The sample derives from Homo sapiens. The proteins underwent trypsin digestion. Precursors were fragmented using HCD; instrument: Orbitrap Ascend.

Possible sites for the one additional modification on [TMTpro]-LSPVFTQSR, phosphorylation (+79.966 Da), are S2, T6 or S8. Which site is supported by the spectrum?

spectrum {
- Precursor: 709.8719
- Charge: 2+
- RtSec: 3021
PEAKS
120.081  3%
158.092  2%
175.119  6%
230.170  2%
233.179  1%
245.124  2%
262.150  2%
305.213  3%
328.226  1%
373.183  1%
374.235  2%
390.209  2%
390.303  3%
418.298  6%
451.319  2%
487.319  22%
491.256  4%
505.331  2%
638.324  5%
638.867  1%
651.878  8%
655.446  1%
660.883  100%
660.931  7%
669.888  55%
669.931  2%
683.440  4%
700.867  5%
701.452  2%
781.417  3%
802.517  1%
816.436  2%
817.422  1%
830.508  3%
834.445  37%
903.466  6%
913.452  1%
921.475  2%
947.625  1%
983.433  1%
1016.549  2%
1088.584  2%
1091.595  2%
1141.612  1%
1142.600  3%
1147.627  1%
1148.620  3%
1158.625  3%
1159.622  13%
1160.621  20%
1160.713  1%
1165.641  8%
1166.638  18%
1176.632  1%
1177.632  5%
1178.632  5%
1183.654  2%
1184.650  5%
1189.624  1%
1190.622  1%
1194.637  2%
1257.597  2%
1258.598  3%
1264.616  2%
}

The modified site is S2, giving [TMTpro]-LS[Phospho]PVFTQSR. S2 fits y(4) at 491.256, y(5) at 638.324 and y(7) at 834.445; the alternative, T6, fails to. Ion(s) y(4) at 491.256, y(5) at 638.324 and y(7) at 834.445: match for S2, no match for S8.

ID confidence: 99%
Peak annotations: 175.119 y(1), 262.150 y(2), 390.209 y(3), 491.256 y(4), 638.324 y(5), 834.445 y(7), 418.298 b(1), 781.417 b(4), 158.092 y(1)-NH3, 245.124 y(2)-NH3, 373.183 y(3)-NH3, 816.436 y(7)-H2O, 817.422 y(7)-NH3, 903.466 y(8)-H3PO4, 983.433 y(8)-H2O, 487.319 b(2)-H3PO4, 683.440 b(4)-H3PO4, 830.508 b(5)-H3PO4, 390.303 a(1), 660.883 prec-H3PO4(2+), 700.867 prec-H2O(2+), 120.081 Imm-F, 305.213 intact tag